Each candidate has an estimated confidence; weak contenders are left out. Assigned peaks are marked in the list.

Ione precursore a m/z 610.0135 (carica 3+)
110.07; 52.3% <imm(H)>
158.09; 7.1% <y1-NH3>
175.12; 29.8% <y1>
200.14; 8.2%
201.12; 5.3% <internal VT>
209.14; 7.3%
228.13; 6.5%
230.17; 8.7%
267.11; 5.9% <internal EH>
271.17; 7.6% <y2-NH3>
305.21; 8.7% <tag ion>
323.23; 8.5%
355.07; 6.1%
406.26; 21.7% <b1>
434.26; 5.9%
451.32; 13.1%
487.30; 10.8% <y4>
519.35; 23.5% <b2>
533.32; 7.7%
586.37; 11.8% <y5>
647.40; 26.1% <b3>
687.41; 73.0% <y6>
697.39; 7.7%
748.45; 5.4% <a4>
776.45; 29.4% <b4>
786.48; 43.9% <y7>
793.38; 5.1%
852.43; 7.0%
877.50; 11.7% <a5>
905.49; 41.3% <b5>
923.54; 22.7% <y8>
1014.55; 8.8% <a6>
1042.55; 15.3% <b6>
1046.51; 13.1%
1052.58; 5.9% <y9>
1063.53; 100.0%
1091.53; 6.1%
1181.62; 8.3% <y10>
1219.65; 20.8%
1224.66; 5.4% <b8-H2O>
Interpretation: [TMTpro]-TLQEEHVTVAQLR
Match probability: 99%
Close rivals: none close
Mods: a TMTpro tag on the N-terminus
Chemical formula: C73[13C]7H135N21[15N]2O25
Calculated mass: 1827.0175 Da
Matched intensity: 68%
Cleavages seen: 10 of 12
Taxon: Mus musculus
Neutral mass: 1827.019 Da
Stretches of unproven order: A10-L12

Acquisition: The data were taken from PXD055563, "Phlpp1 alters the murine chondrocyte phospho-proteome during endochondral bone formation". The specimen is from Mus musculus. The sample was digested using trypsin. MS instrument: Orbitrap Fusion Lumos.